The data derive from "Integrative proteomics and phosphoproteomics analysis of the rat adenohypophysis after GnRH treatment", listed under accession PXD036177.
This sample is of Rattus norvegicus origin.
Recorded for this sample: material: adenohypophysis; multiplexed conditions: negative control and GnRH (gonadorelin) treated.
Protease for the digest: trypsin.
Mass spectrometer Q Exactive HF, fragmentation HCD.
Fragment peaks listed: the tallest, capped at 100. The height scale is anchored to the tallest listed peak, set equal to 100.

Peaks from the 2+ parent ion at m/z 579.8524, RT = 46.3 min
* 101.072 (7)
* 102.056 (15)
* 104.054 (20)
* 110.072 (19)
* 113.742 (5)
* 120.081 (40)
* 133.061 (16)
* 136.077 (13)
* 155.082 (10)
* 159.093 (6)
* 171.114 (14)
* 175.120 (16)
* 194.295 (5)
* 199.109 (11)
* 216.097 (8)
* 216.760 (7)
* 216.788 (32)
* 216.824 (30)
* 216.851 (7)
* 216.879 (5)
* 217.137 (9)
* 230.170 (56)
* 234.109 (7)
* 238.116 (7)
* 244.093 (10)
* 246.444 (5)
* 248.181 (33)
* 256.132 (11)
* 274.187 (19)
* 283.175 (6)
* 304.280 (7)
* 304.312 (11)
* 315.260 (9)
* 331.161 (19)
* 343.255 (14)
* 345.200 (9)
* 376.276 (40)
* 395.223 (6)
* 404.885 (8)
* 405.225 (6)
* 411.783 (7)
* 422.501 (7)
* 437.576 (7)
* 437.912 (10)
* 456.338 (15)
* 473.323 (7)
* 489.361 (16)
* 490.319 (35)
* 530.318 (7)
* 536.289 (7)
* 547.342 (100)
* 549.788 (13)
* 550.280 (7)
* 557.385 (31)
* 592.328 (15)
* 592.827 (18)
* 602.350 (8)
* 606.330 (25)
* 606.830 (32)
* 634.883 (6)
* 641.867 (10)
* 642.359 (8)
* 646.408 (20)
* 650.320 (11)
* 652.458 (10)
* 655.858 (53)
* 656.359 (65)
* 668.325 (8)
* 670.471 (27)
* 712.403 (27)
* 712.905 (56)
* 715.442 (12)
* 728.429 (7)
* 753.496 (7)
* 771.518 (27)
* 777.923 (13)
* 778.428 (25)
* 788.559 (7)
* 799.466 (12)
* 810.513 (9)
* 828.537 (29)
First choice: (tmt)-IITLTGPTN
Match confidence: secure
Calculated mass: 1157.6859 Da
Mass error: +3.8 ppm
Share of listed intensity explained: 19%
Bond coverage: 8 of 8
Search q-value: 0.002
Protein: Poly(rC) binding protein 1 (Pcbp1, A0A8I6AH91)
Protein's organism: Rattus norvegicus
Neutral mass: 1157.690 Da
Residues the ladder does not order: none
Peak identities: 230.170 -> cleaved tag, 557.385 -> b3, 828.537 -> b6, 670.471 -> b4, 771.518 -> b5, 331.161 -> y3, 133.061 -> y1, 456.338 -> b2, 343.255 -> b1, 652.458 -> b4-H2O, 315.260 -> a1, 216.097 -> y2-H2O, 234.109 -> y2